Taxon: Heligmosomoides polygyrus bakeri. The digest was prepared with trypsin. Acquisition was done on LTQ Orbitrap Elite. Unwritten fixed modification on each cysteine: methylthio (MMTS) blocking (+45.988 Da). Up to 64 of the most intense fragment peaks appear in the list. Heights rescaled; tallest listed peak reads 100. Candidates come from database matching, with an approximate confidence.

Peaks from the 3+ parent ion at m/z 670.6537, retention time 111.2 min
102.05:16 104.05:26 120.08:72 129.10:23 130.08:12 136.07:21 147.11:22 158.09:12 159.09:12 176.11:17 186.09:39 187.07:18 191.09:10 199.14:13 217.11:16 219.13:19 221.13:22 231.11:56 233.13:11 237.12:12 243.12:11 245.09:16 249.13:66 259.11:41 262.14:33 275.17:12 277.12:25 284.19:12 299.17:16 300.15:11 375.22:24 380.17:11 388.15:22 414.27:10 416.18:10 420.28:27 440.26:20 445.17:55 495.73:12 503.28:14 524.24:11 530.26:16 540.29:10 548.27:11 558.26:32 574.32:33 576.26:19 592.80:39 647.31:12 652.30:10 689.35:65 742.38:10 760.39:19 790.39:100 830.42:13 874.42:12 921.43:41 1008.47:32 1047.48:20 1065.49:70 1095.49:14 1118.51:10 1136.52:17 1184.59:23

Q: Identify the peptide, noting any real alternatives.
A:
#1 EFEGLLANAGSMTDAQIDK [0.99]

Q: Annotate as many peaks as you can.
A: 147.11 (y1+ +K); 262.14 (y2+ +D); 375.22 (y3+ +I); 503.28 (y4+ +Q); 574.32 (y5+ +A); 790.39 (y7+ +TD); 921.43 (y8+ +M); 1008.47 (y9+ +S); 1065.49 (y10+ +G); 1136.52 (y11+ +A); 277.12 (b2+ +EF); 576.26 (b5+ +EGL); 689.35 (b6+ +L); 760.39 (b7+ +A); 874.42 (b8+ +N); 495.73 (y9-H2O++); 1047.48 (y10-H2O+); 524.24 (y10-H2O++); 1118.51 (y11-H2O+); 652.30 (y13-H2O++); 259.11 (b2-H2O+); 388.15 (b3-H2O+); 445.17 (b4-H2O+); 558.26 (b5-H2O+); 742.38 (b7-H2O+); 102.05 (a1+); 249.13 (a2+); 548.27 (a5+); 186.09 (int AN); 187.07 (int EG); 416.18 (int TDAQ); 104.05 (Imm-M); 120.08 (Imm-F)

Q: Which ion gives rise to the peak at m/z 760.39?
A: m/z 760.39 is labelled b7+, which refers to the first 7 residues (EFEGLLA), charge 1+.

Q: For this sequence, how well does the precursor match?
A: The deviation from the calculated m/z of 670.6543 is -0.9 ppm.

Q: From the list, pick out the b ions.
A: b2, b5, b6, b7 and b8.